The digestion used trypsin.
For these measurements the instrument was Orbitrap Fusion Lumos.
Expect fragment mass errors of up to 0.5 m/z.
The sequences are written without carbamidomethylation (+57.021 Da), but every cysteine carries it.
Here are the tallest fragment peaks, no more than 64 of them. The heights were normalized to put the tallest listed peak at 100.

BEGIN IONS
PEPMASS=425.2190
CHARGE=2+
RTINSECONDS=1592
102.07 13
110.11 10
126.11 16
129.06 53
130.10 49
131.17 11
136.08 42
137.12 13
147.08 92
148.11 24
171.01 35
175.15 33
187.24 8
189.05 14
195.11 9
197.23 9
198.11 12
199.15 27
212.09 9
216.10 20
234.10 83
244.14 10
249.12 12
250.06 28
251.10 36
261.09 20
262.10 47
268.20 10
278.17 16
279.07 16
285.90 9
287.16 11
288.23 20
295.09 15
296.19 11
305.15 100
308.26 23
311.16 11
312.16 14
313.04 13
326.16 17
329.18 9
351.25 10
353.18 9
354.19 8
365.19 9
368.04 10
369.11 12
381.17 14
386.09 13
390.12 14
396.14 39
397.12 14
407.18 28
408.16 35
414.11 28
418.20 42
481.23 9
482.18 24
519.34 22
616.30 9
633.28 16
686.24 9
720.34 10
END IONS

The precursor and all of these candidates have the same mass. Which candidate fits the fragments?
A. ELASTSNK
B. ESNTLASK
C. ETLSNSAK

ESNTLASK, labeled B. b and y ions matched to peaks: 4 for A, 8 for B and 3 for C.

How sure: high, 99%
Labelled peaks:
| m/z | ion |
|---|---|
| 305.15 | y3 |
| 147.08 | y1 |
| 234.10 | y2 |
| 129.06 | y1-H2O |
| 418.20 | y4 |
| 414.11 | b4-H2O |
| 519.34 | y5 |
| 216.10 | y2-H2O |
| 633.28 | y6 |
| 189.05 | a2 |
| 102.07 | a1 |
| 287.16 | y3-H2O |
| 720.34 | y7 |
| 616.30 | b6 |
| 686.24 | b7-NH3 |